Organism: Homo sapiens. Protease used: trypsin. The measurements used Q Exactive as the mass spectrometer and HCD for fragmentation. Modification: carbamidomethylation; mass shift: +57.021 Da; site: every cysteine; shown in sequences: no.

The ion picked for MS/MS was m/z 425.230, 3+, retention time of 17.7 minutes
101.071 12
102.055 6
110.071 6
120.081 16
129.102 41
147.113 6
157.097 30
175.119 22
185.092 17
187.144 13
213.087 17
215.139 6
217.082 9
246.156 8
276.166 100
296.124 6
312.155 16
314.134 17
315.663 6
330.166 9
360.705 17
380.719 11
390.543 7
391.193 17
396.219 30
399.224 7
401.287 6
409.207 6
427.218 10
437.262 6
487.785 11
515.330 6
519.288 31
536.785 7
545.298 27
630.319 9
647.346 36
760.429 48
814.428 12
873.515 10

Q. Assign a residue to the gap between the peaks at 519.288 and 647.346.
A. A residue mass of 128.059, that of glutamine (Q), matches the observed gap of 128.058.

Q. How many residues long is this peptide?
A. A total of 11 residues.

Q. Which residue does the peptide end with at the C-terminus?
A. Arginine, symbol R.

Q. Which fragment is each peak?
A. 175.119 y1 +R | 276.166 y2 +T | 391.193 y3 +D | 519.288 y4 +K | 647.346 y5 +Q | 760.429 y6 +L | 380.719 y6 2+ | 873.515 y7 +I | 437.262 y7 2+ | 487.785 y8 2+ +T | 545.298 y9 2+ +D | 396.219 y10 3+ +P | 185.092 b2 +SP | 630.319 y5-NH3 | 315.663 y5-NH3 2+ | 536.785 y9-NH3 2+ | 157.097 a2 | 187.144 internal-TI-CO | 213.087 internal-PD | 215.139 internal-TI | 217.082 internal-DT | 296.124 internal-PDT-H2O | 312.155 internal-DTI-H2O | 314.134 internal-PDT | 330.166 internal-DTI | 427.218 internal-PDTI | 101.071 imm(Q)

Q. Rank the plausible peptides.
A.
* SPDTILQKDTR	0.99